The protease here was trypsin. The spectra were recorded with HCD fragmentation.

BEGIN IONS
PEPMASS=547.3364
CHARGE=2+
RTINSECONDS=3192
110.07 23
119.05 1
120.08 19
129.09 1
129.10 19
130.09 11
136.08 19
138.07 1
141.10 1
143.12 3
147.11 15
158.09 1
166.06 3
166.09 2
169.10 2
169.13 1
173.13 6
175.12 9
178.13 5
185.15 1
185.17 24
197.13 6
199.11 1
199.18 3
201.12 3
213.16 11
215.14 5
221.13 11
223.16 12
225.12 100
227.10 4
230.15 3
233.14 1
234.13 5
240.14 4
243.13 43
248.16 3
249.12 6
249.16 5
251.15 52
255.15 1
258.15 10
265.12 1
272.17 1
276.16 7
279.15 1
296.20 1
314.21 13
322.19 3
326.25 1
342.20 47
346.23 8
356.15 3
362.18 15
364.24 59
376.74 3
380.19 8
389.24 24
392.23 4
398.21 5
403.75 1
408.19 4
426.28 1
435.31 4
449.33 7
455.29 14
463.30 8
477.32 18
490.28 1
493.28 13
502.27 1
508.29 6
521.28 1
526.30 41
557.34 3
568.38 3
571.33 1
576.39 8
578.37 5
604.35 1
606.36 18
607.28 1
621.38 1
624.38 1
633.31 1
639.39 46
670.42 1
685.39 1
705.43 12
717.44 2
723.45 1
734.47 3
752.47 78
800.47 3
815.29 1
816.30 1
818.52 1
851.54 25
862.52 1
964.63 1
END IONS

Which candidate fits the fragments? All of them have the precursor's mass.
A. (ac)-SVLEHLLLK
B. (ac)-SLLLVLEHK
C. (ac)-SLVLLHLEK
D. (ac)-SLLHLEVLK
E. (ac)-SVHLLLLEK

Answer: C
b and y ion matches: 5 for A, 7 for B, 16 for C, 7 for D and 7 for E.

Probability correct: 0.99
Interpreted peaks: H immonium at 110.07, y1-H2O at 129.10, y1-NH3 at 130.09, y1 at 147.11, internal LV-CO at 185.17, internal LV at 213.16, a2 at 215.14, internal LH-CO at 223.16, b2-H2O at 225.12, b2 at 243.13, internal LH at 251.15, y2-H2O at 258.15, y2 at 276.16, a3 at 314.21, internal LVL at 326.25, b3 at 342.20, internal HLE-H2O at 362.18, internal LLH at 364.24, y6++ at 376.74, internal HLE at 380.19, y3 at 389.24, y7++ at 426.28, b4 at 455.29, internal VLLH at 463.30, internal LLHL at 477.32, internal LHLE at 493.28, y4-H2O at 508.29, y4 at 526.30, b5 at 568.38, y5-H2O at 621.38, y5 at 639.39, b6 at 705.43, y6-H2O at 734.47, y6 at 752.47, b7 at 818.52, y7 at 851.54, y8 at 964.63